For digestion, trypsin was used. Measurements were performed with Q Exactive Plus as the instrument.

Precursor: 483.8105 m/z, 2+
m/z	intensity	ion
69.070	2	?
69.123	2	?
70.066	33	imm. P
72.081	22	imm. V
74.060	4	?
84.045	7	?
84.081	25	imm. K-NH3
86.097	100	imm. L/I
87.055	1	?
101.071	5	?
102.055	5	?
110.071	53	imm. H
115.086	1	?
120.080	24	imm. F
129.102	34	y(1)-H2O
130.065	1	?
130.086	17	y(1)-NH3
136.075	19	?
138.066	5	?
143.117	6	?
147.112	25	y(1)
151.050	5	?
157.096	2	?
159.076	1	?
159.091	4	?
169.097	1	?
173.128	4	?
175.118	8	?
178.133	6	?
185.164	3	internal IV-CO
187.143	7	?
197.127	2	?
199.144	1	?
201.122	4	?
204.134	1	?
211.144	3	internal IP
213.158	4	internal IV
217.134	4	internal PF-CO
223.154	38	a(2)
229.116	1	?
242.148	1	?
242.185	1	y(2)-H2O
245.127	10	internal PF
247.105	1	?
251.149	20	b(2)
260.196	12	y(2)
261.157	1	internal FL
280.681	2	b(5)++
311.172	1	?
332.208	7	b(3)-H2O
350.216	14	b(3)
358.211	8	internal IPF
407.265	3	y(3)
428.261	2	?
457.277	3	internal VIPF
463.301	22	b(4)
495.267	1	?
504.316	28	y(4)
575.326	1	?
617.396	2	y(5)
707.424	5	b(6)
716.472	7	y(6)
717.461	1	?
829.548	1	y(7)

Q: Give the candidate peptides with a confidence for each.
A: HIVIPFLK
Chance of being right: 0.99

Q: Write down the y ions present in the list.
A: y1, y2, y3, y4, y5, y6 and y7.

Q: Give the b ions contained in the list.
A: b2, b3, b4, b5 and b6.

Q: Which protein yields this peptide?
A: Glucokinase (PTTT1_LOCUS22872, A0A8J9X3H7), residues 61 to 68 (shared; other genes: 1).